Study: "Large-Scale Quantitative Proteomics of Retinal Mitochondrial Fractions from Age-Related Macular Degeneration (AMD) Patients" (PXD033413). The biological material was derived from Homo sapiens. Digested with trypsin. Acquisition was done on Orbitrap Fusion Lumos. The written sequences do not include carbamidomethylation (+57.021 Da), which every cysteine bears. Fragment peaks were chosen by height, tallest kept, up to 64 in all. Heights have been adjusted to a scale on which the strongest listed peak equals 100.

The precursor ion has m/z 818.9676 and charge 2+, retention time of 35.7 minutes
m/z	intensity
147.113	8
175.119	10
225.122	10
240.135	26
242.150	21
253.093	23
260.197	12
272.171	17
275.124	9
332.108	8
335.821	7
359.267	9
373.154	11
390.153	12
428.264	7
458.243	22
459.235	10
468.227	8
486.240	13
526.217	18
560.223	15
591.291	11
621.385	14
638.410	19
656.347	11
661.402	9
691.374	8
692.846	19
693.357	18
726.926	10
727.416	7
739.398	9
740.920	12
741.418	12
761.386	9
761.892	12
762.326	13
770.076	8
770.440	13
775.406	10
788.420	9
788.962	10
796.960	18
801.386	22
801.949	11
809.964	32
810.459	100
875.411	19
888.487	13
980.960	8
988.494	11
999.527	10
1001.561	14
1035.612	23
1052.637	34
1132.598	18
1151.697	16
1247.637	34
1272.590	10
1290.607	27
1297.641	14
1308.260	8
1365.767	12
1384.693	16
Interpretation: PSMGLVANTKPIRPR
ID confidence: almost certain
Mods: none; Chemical formula: C71H125N23O19S; Bond coverage: 10 of 14; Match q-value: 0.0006; Protein: Monocarboxylate transporter 1 (SLC16A1, P53985); Location: 314-328; Organism: Homo sapiens; Stretches of unproven order: N8-K10, P11-R13
Interpreted peaks:
810.459  parent-NH3++
1052.637  y9+
809.964  parent-H2O++
1035.612  y9-NH3+
458.243  a5+
638.410  y5+
272.171  y2+
1151.697  y10+
621.385  y5-NH3+
770.440  y14++
486.240  b5+
1365.767  b13+
656.347  b7+
373.154  b4+
999.527  b10+
175.119  y1+
726.926  y13++
661.402  y12++
468.227  b5-H2O+